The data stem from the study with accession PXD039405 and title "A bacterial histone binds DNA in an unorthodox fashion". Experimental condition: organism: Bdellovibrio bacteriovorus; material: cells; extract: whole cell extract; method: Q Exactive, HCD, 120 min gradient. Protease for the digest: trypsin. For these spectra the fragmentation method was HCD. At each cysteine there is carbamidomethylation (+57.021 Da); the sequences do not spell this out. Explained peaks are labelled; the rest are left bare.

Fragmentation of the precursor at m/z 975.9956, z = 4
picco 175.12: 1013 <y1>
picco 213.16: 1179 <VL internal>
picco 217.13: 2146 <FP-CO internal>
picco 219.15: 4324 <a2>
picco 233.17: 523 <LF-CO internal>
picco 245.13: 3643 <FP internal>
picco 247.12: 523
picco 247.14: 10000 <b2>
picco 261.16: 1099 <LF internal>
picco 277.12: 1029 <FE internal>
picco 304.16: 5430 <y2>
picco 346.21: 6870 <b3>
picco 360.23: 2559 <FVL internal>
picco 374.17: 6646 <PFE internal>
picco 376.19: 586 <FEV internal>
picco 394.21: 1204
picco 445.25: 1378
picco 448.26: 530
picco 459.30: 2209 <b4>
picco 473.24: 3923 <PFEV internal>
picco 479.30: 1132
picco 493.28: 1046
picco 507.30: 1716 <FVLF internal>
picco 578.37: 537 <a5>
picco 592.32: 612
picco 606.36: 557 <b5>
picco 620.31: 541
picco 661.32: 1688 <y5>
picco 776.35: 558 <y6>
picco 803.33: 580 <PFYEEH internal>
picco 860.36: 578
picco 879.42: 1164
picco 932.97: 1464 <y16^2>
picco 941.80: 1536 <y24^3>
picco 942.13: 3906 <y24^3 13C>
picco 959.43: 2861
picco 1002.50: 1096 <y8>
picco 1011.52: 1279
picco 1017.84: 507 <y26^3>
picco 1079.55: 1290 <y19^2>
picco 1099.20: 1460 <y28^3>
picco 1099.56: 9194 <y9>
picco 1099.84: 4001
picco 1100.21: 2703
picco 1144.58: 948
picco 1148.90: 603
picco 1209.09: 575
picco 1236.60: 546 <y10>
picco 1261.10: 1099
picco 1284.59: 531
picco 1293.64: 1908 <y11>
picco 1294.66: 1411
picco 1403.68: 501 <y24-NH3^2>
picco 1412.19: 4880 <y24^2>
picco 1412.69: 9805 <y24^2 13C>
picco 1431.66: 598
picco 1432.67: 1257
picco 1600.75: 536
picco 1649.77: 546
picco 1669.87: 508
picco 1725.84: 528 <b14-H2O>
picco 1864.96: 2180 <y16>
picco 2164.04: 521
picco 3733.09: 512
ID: VFVLFPFEVPFYEEHGVPVEFVGHPLLDELDER
Reliability: near certain
Close rivals: none in contention
Modified residues: none
Molecular formula: C188H266N40O51
Matched intensity: 77%
Cleavages seen: 16 of 32
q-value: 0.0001
Source protein: Lipid-A-disaccharide synthase (B9G79_11350, A0A1Z3N9H0)
Taxon: Bdellovibrio bacteriovorus